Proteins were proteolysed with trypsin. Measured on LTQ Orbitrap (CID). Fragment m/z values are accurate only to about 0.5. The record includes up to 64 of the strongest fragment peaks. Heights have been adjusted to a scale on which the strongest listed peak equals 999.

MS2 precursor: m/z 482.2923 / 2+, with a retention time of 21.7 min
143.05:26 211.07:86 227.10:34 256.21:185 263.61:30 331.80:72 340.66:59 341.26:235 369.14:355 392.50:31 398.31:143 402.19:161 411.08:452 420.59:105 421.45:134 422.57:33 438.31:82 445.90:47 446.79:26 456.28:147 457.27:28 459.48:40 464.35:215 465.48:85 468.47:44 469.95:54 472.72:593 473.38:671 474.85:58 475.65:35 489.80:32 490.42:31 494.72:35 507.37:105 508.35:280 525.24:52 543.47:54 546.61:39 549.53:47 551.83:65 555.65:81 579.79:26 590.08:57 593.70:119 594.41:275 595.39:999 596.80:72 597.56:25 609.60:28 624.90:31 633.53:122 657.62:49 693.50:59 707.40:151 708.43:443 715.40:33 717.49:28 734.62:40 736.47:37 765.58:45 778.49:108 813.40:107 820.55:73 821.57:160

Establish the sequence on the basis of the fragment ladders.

The precursor at m/z 482.2923, charge 2+, has a neutral mass of 962.570 Da.

We read the y series from the C-terminus, starting from water plus a proton (19.018):
y? 421.45: +402.43 = unidentified residues
y? 508.35: +86.90 = S
y? 595.39: +87.04 = S
y? 708.43: +113.04 = L/I
y? 821.57: +113.14 = L/I
Last y -> MH+ (whole peptide): 142.01 = maybe A + A

b ladder from the N-terminus, baseline proton = 1.007:
b2 143.05: +142.04 = maybe A + A
b3 256.21: +113.16 = L/I
b4 369.14: +112.93 = L/I
b5 456.28: +87.14 = S
b6 543.47: +87.19 = S
b? 813.40: +269.93 = a mass that would fit N + R
Taking water and the last b ion from MH+ leaves 132.17 = unidentified residues

Putting the steps together: [gap 142.04]LLSS[gap 269.93][gap 132.17]. This is not a full sequence. Read L as L or I.

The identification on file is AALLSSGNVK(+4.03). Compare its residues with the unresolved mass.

142.04: AA, 142.074 by calculation
269.93: GNV, 270.133 by calculation
132.17: K(+4.03), 132.120 by calculation
Calculated mass 962.570 Da; observed 962.570 Da.

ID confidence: very high, 99%
Peak annotations: {"595.39": "y6", "473.38": "prec-H2O²⁺", "411.08": "y8²⁺", "708.43": "y7", "369.14": "b4", "508.35": "y5", "341.26": "a4", "256.21": "b3", "821.57": "y8", "456.28": "b5", "421.45": "y4", "813.40": "b9", "438.31": "b5-H2O", "543.47": "b6", "422.57": "y4+i", "490.42": "y5-H2O", "457.27": "b5+i", "143.05": "b2"}